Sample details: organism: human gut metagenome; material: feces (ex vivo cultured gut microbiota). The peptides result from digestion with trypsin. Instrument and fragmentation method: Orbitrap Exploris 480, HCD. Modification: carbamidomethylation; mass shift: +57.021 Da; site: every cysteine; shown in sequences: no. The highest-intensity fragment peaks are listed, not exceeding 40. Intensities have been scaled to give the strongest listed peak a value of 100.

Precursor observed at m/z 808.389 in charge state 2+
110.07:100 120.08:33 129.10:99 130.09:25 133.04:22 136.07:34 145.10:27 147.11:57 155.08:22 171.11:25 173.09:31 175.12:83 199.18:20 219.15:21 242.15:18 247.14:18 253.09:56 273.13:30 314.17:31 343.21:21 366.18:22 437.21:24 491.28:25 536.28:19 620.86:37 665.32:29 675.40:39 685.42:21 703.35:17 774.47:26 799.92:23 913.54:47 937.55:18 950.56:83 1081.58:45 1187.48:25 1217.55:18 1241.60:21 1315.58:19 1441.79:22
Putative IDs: {"ATSDCGSYVALSSAVK": 0.99}
Molecular formula: C67H110N18O26S
Theoretical neutral mass: 1614.7559 Da
Backbone bonds with an ion: 6 of 15
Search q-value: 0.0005
Measured neutral mass: 1614.763 Da
Specificity: one end was not made by the enzyme
Order taken from the database: A1-T2, S3-C5, G6-Y8, A10-L11, S12-V15
Assigned peaks:
147.11	y1 +K
491.28	y5
675.40	y7 +AL
774.47	y8 +V
1081.58	y11 +GSY
173.09	b2 +AT
129.10	y1-H2O
130.09	y1-NH3
155.08	b2-H2O
145.10	a2
133.04	immonium C(cam)
136.07	immonium Y